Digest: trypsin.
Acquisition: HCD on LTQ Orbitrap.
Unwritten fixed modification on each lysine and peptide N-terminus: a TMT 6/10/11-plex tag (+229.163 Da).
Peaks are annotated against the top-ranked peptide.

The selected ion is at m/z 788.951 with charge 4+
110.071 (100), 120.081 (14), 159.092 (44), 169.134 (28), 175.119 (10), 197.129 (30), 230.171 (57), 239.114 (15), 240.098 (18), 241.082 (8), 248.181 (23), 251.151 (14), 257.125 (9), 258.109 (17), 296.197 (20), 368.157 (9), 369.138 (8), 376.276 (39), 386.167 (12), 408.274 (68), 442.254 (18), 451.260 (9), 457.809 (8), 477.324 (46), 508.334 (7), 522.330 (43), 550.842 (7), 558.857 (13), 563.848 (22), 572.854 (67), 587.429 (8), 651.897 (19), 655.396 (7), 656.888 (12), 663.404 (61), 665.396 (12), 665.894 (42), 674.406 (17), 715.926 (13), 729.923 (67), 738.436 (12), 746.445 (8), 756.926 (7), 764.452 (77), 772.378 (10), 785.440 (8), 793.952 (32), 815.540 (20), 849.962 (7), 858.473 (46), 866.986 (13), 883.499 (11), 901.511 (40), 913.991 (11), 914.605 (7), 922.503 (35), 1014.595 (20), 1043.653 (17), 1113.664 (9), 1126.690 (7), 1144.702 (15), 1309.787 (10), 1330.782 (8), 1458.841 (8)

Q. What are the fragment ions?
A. [(376.276, "y(1)"), (477.324, "y(2)"), (663.404, "y(3)"), (764.452, "y(4)"), (901.511, "y(5)"), (451.260, "y(5)++"), (1014.595, "y(6)"), (1113.664, "y(7)"), (1309.787, "y(9)"), (655.396, "y(9)++"), (587.429, "b(1)"), (815.540, "b(3)"), (408.274, "b(3)++"), (914.605, "b(4)"), (457.809, "b(4)++"), (1043.653, "b(5)"), (522.330, "b(5)++"), (1144.702, "b(6)"), (572.854, "b(6)++"), (1330.782, "b(7)"), (665.894, "b(7)++"), (1458.841, "b(8)"), (729.923, "b(8)++"), (793.952, "b(9)++"), (858.473, "b(10)++"), (922.503, "b(11)++"), (746.445, "y(4)-H2O"), (883.499, "y(5)-H2O"), (442.254, "y(5)-H2O++"), (1126.690, "b(6)-H2O"), (563.848, "b(6)-H2O++"), (656.888, "b(7)-H2O++"), (785.440, "b(9)-NH3++"), (849.962, "b(10)-NH3++"), (913.991, "b(11)-NH3++"), (169.134, "int. PV-CO"), (197.129, "int. PV"), (239.114, "int. HT"), (240.098, "int. QE-H2O"), (251.151, "int. LH"), (257.125, "int. QQ"), (258.109, "int. QE"), (296.197, "int. PVV"), (368.157, "int. QQE-H2O"), (386.167, "int. QQE"), (110.071, "imm. H"), (159.092, "imm. W"), (230.171, "tag ion")]

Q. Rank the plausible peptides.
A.
* KLDVETWQQEQPVVLHTWTK | near certain

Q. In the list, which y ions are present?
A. y1, y2, y3, y4, y5, y6, y7 and y9.

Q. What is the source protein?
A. Zinc finger ZZ-type and EF-hand domain-containing protein 1 (ZZEF1, O43149), residues 1078 to 1097.

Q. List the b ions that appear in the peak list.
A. b1, b3, b4, b5, b6, b7, b8, b9, b10 and b11.

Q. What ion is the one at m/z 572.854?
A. m/z 572.854 is identified as b(6)++, representing the first 6 residues (KLDVET), charge 2+.